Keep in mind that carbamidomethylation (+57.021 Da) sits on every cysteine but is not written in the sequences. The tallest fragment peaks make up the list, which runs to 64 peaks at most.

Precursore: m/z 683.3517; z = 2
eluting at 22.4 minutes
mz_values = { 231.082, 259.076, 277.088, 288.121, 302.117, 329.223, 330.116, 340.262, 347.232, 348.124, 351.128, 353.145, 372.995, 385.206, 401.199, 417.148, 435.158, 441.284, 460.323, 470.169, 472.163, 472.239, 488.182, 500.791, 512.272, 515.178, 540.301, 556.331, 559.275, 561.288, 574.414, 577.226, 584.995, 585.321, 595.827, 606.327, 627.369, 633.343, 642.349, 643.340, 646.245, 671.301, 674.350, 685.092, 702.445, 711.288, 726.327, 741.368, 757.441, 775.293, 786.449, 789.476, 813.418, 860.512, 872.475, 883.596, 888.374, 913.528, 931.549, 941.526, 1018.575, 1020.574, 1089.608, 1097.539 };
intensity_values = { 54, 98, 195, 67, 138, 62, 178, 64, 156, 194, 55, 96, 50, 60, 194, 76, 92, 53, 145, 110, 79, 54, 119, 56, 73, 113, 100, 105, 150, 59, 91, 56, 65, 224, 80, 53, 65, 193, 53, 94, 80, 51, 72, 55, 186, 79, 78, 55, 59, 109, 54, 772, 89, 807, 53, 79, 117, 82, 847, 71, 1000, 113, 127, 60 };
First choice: (+27.99)-M(+15.99)TASAASELILSK
Posterior probability: 75%
Lower-ranked matches: M(+15.99)T(+27.99)ASAASELILSK 15%
Organism: Mus musculus
Neutral mass: 1364.689 Da
Assignments, taking the likeliest candidate: 347.232 y3 +LSK; 702.445 y6 +ELI; 789.476 y7 +S; 860.512 y8 +A; 931.549 y9 +A; 1018.575 y10 +S; 1089.608 y11 +A; 595.827 y12(2+) +T; 277.088 b2 +(+27.99)-M(+15.99)T; 348.124 b3 +A; 435.158 b4 +S; 577.226 b6 +AA; 329.223 y3-18; 913.528 y9-18; 500.791 y10-18(2+); 259.076 b2-18; 330.116 b3-18; 417.148 b4-18; 488.182 b5-18; 646.245 b7-18; 775.293 b8-18; 888.374 b9-18; 674.350 prec-18(2+); 288.121 internal ASE; 340.262 internal LIL

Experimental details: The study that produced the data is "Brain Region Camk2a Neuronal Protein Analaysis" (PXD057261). Organism: Mus musculus. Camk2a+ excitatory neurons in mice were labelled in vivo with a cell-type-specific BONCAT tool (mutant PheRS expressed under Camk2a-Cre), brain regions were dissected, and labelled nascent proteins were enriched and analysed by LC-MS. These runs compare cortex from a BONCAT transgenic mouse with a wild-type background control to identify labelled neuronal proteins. Experimental condition: extract: BONCAT-labelled protein enrichment (DBCO beads). enzyme=trypsin. The mass spectrometer used for acquisition was timsTOF Pro.